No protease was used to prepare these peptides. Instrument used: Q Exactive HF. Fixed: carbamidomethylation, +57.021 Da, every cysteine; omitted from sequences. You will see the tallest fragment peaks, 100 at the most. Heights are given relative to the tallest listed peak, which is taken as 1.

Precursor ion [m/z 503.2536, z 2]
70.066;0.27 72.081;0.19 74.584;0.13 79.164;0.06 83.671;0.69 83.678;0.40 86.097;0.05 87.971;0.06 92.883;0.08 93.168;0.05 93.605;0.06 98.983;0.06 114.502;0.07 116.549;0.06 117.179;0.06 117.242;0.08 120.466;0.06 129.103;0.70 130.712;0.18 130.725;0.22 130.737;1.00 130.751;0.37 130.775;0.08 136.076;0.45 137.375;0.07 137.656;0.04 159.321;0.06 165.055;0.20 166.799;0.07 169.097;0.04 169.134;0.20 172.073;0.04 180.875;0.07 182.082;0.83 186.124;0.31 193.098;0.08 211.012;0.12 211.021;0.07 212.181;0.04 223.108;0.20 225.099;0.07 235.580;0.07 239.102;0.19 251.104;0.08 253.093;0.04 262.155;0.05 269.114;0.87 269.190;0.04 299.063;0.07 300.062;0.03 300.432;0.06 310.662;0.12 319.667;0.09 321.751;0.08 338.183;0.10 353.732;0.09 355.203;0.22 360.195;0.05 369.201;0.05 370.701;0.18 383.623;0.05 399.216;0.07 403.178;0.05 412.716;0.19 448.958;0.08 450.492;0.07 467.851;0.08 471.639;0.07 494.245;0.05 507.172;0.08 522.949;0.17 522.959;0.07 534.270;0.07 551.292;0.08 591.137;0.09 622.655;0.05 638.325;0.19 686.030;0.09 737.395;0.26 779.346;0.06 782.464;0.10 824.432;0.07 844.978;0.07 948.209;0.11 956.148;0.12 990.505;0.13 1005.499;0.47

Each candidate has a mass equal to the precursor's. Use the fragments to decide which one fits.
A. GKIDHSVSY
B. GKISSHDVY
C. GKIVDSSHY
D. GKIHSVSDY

A = GKIDHSVSY. b and y ions matched in the spectrum: 10 for A, 4 for B, 4 for C and 6 for D.

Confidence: 0.99
Explained peaks: 269.114 (y2) | 182.082 (y1) | 1005.499 (precursor) | 136.076 (imm(Y)) | 186.124 (b2) | 737.395 (b7) | 638.325 (b6) | 72.081 (imm(V)) | 412.716 (b8++) | 310.662 (b6-H2O++) | 319.667 (b6++) | 251.104 (y2-H2O) | 551.292 (b5) | 534.270 (b5-NH3) | 824.432 (b8) | 360.195 (b7-H2O++) | 369.201 (b7++) | 86.097 (imm(L/I)) | 494.245 (precursor-H2O++) | 169.097 (b2-NH3)